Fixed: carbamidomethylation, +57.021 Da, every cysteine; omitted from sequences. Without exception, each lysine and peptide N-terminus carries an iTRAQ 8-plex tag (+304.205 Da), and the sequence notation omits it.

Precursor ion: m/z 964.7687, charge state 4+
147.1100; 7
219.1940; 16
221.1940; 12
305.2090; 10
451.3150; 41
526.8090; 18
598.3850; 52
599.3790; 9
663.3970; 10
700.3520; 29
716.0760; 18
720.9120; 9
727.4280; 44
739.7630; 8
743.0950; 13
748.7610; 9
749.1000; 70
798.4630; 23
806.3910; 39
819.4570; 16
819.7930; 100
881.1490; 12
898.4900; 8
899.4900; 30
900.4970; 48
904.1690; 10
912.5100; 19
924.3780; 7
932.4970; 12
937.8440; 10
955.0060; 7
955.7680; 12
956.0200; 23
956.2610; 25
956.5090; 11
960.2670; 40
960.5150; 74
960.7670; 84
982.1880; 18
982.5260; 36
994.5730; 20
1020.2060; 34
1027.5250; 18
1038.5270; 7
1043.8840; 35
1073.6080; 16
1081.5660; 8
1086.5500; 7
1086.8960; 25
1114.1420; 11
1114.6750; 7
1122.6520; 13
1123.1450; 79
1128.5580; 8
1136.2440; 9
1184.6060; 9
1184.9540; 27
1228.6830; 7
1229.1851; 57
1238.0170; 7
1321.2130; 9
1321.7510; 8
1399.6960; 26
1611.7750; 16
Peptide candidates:
* KAEDQFLKDGTVPDPSSTDNAEFK (99%)
Elemental formula: C142[13C]28H271N41[15N]4O55
Theoretical neutral mass: 3855.0613 Da
Cleavages seen: 13 of 23
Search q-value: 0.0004
Species: Phaeodactylum tricornutum
Precursor neutral mass: 3855.046 Da
What each peak is:
intact tag	305.2090
y(1)	451.3150
b(4)^2+	526.8090
y(2)	598.3850
b(9)^3+	663.3970
y(10)^2+	700.3520
b(11)^3+	716.0760
b(7)^2+	720.9120
y(3)	727.4280
b(12)^3+	749.1000
y(4)	798.4630
y(12)^2+	806.3910
b(14)^3+	819.7930
b(16)^3+	881.1490
y(5)	912.5100
parent-H2O^4+	960.2670
parent-NH3^4+	960.5150
parent-NH3^4+ isotope	960.7670
b(19)^3+	982.1880
b(19)^3+ isotope	982.5260
b(9)^2+	994.5730
b(20)^3+	1020.2060
y(6)	1027.5250
b(21)^3+	1043.8840
b(11)^2+	1073.6080
b(22)^3+	1086.8960
b(12)-H2O^2+	1114.1420
b(12)^2+	1123.1450
b(14)^2+	1229.1851
b(16)^2+	1321.2130
y(10)	1399.6960
y(12)	1611.7750

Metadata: The sample is from Phaeodactylum tricornutum. Conditions of this sample: material: cells. The proteins underwent trypsin digestion. The instrument used was LTQ Orbitrap Velos.